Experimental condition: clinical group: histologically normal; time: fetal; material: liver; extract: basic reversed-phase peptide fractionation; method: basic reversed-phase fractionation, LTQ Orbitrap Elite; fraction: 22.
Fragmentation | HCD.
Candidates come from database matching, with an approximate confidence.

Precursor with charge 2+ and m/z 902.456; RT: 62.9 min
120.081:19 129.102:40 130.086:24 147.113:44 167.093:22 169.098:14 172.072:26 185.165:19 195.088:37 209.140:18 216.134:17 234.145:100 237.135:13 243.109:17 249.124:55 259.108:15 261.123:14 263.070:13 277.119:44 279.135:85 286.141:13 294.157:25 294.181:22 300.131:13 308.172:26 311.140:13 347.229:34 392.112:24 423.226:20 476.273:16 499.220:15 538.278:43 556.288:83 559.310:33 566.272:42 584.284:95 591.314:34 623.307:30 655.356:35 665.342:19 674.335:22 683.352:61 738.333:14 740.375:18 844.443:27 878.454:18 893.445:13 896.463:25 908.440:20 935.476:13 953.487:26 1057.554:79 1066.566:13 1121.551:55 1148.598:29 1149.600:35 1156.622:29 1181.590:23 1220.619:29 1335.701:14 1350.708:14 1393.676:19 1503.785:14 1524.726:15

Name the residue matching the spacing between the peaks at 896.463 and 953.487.
With a residue mass of 57.021, glycine (G) matches the gap of 57.024.

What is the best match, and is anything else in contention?
EFLGHVGGVGIDM(ox)EISK
How sure: fairly high, 90%

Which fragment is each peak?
[(120.081, "imm. F"), (129.102, "y1-18"), (130.086, "y1-17"), (147.113, "y1"), (167.093, "internal GH-28"), (195.088, "internal GH"), (209.140, "internal HV-28"), (216.134, "y2-18"), (234.145, "y2"), (237.135, "internal HV"), (249.124, "a2"), (259.108, "b2-18"), (263.070, "internal DM(ox)"), (277.119, "b2"), (286.141, "internal GID"), (294.157, "internal GHV"), (308.172, "internal LGH"), (347.229, "y3"), (392.112, "internal DM(ox)E"), (476.273, "y4"), (556.288, "a5"), (559.310, "y5-64"), (566.272, "b5-18"), (584.284, "b5"), (623.307, "y5"), (655.356, "a6"), (665.342, "b6-18"), (674.335, "y6-64"), (683.352, "b6"), (738.333, "y6"), (740.375, "b7"), (844.443, "y8-64"), (878.454, "b9-18"), (893.445, "precursor-18^2"), (896.463, "b9"), (908.440, "y8"), (935.476, "b10-18"), (953.487, "b10"), (1057.554, "y11-64"), (1066.566, "b11"), (1121.551, "y11"), (1156.622, "y12-64"), (1181.590, "b12"), (1220.619, "y12"), (1350.708, "y14-64"), (1393.676, "b14-64")]

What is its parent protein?
Dihydrolipoyl dehydrogenase, mitochondrial (DLD, P09622), residues 243 to 259.

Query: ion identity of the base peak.
The signal at m/z 234.145 is annotated y2: the last 2 residues (SK), charge 1+.

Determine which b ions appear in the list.
b2, b5, b6, b7, b9, b10, b11 and b12.

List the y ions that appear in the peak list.
y1, y2, y3, y4, y5, y6, y8, y11 and y12.